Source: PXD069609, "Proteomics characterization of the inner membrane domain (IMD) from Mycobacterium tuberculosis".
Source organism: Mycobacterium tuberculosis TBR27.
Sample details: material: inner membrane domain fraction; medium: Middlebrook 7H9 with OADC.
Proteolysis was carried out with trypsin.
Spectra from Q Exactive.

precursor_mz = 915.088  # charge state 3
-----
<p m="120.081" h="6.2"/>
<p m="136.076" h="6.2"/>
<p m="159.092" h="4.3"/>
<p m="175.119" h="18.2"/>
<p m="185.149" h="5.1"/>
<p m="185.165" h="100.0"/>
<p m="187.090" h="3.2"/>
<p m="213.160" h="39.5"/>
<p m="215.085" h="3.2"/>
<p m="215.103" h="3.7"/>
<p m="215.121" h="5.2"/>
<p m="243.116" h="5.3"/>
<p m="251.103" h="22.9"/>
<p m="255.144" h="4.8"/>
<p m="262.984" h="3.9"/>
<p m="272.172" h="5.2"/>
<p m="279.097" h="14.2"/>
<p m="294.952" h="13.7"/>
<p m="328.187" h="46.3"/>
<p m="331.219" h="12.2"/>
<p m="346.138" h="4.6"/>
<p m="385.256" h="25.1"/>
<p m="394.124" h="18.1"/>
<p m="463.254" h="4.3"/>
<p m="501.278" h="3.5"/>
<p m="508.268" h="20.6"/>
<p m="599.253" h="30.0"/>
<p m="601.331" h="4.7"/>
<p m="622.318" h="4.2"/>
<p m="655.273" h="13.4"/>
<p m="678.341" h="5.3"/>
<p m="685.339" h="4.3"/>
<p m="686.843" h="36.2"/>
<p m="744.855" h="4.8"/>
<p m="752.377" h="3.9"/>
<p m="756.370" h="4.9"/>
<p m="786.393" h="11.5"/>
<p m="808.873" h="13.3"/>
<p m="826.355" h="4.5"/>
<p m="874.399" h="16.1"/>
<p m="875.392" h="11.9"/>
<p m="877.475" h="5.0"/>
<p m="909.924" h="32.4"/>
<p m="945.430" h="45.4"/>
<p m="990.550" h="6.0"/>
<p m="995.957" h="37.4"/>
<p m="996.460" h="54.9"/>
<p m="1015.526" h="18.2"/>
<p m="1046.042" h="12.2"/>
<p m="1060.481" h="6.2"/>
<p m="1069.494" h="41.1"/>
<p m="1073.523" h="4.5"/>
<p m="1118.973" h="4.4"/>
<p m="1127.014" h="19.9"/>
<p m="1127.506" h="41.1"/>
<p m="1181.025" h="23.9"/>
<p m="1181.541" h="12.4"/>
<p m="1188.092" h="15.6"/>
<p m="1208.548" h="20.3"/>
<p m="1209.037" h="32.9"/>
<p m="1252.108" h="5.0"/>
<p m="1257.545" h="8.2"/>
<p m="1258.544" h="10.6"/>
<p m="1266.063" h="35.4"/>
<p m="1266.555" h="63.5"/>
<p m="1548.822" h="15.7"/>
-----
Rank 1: LVDYDFTAAMEDELDEIAAGNERR (high)
Modified residues: none
Chemical formula: C116H179N31O44S
Calculated monoisotopic mass: 2742.2443 Da
Cleavages seen: 14 of 23
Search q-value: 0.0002
Protein: DNA topoisomerase 1 (topA, P9WG49)
Organism: Mycobacterium tuberculosis
Precursor neutral mass: 2742.242 Da
Order not shown by the fragments: L1-V2, E11-D12, L14-D15, E16-E22
Peak annotations: Imm-F 120.081, Imm-Y 136.076, y1+ 175.119, a2+ 185.165, b2+ 213.160, internal VD 215.103, internal DY-CO 251.103, internal DY 279.097, b3+ 328.187, y2+ 331.219, internal DYD 394.124, y9++ 508.268, y11++ 622.318, y6-NH3+ 685.339, y12++ 686.843, y7-NH3+ 756.370, y14++ 808.873, y15++ 874.399, y16++ 909.924, y17++ 945.430, y18++ 995.957, b9+ 996.460, y9+ 1015.526, y19-H2O++ 1060.481, y19++ 1069.494, y20++ 1127.014, b10+ 1127.506, y21++ 1208.548, y21++ iso1 1209.037, y22-NH3++ 1257.545, y22++ 1266.063, y22++ iso1 1266.555